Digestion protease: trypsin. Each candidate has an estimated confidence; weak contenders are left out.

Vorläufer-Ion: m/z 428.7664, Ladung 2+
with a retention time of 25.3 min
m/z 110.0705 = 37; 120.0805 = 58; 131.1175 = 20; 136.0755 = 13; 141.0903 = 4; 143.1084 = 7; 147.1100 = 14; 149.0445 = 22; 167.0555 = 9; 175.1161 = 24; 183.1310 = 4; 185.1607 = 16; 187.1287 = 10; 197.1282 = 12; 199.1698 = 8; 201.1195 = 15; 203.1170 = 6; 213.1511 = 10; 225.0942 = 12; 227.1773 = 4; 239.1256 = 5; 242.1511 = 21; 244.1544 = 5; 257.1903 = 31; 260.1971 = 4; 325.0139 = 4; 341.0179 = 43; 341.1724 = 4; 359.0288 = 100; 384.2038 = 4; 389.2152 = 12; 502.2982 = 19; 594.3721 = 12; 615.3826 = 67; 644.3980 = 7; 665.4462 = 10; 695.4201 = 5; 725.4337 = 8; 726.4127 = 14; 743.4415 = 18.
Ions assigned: 389.2152 -> y3, 502.2982 -> y4, 615.3826 -> y5, 743.4415 -> y6, 242.1511 -> b2, 725.4337 -> y6-18, 726.4127 -> y6-17
Possible identities:
* LQLIVDR [0.30]
* LQLLVDR [0.30]
* LQILVDR [0.30]
Observed mass: 855.518 Da